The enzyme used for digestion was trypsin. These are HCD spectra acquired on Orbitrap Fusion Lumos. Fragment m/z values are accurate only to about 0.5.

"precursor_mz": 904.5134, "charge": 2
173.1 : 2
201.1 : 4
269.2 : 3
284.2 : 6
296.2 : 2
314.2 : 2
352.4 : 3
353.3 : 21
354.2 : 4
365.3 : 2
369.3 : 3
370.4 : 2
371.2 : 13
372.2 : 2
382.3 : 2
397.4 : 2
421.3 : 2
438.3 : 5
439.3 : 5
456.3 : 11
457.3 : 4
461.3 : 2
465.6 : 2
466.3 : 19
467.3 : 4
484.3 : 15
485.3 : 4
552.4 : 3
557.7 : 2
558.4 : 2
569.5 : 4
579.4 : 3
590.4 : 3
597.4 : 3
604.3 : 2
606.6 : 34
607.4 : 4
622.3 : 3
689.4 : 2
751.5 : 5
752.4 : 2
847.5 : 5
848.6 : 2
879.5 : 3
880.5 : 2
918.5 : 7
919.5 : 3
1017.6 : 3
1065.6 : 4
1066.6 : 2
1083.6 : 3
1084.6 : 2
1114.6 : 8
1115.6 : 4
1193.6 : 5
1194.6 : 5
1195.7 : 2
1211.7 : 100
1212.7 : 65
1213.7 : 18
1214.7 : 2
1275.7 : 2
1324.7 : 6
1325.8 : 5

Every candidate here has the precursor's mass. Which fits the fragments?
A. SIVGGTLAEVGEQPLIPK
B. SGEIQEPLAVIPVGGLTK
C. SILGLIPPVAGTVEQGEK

C fits best. b and y ion matches: 2 for A, 0 for B and 16 for C.

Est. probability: 99%
Explained peaks:
* 173.1 = a2
* 201.1 = b2
* 296.2 = b3-H2O
* 314.2 = b3
* 353.3 = b4-H2O
* 371.2 = b4
* 372.2 = b4 isotope
* 456.3 = a5
* 461.3 = y4
* 466.3 = b5-H2O
* 484.3 = b5
* 485.3 = b5 isotope
* 569.5 = a6
* 579.4 = b6-H2O
* 590.4 = y5
* 597.4 = b6
* 606.6 = y12++
* 689.4 = y6
* 847.5 = y8
* 848.6 = y8 isotope
* 918.5 = y9
* 919.5 = y9 isotope
* 1017.6 = y10
* 1114.6 = y11
* 1115.6 = y11 isotope
* 1193.6 = y12-H2O
* 1194.6 = y12-NH3
* 1195.7 = y12-NH3 isotope
* 1211.7 = y12
* 1212.7 = y12 isotope
* 1324.7 = y13
* 1325.8 = y13 isotope